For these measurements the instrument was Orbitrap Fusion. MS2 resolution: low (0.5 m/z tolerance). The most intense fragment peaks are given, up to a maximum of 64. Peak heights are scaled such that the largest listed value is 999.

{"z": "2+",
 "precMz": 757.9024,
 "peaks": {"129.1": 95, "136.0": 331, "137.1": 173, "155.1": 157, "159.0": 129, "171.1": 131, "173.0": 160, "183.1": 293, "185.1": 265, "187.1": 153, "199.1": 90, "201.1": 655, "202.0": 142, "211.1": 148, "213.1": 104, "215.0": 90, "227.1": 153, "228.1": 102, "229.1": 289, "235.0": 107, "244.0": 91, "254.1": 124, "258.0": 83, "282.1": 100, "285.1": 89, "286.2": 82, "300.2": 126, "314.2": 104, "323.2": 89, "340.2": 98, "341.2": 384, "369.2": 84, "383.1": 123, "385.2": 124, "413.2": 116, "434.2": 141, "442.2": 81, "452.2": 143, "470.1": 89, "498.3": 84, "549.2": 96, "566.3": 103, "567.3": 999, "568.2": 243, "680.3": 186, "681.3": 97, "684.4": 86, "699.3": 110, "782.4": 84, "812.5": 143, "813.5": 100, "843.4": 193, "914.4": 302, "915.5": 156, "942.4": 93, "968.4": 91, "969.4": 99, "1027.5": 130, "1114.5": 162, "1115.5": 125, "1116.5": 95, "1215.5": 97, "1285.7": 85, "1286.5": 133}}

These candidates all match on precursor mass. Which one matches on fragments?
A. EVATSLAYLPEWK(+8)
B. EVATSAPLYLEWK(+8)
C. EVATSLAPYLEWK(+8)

Selected: A, EVATSLAYLPEWK(+8). Series b and y, matched ions: 13 for A, 9 for B and 11 for C.

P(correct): 99%
Assignments: Y immonium at 136.0, y1 at 155.1, W immonium at 159.0, a2 at 201.1, b2-H2O at 211.1, b2 at 229.1, b3-H2O at 282.1, b3 at 300.2, y2-H2O at 323.2, y2 at 341.2, b4-H2O at 383.1, y3-H2O at 452.2, y3 or b5-H2O at 470.1, y4 at 567.3, y4 M+1 at 568.2, y5 at 680.3, y5 M+1 at 681.3, y6 at 843.4, y7 at 914.4, y7 M+1 at 915.5, y8 or b10-H2O at 1027.5, y9 at 1114.5, y9 M+1 at 1115.5, y10 at 1215.5, y11 at 1286.5